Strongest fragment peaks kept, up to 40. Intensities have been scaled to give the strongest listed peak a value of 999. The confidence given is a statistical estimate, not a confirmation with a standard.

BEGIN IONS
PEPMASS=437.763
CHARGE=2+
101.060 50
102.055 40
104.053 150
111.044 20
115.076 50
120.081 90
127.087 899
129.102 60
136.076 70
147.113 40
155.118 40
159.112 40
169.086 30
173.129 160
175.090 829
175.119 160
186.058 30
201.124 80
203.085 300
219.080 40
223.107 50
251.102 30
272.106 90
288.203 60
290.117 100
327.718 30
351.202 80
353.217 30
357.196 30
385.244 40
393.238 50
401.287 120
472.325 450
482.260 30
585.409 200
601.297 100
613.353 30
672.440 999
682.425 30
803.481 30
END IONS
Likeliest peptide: AMSLAILR (near certain, 99%)
Formula: C38H71N11O10S
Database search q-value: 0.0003
Observed mass: 873.511 Da
Peptide ends: one end was not made by the enzyme
Stretches of unproven order: none
Assignments:
672.440,y6
175.090,a2
472.325,y4
203.085,b2
585.409,y5
173.129,internal-SL-28
175.119,y1
104.053,M immonium
401.287,y3
290.117,b3
272.106,b3-18
201.124,internal-SL
288.203,y2
393.238,y7-18^2
219.080,internal-MS
385.244,internal-SLAI
327.718,y6-18^2
803.481,y7

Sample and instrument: The sample originates from Mus musculus. The sample: material: brain. The sample was digested using trypsin. Spectra from Q Exactive.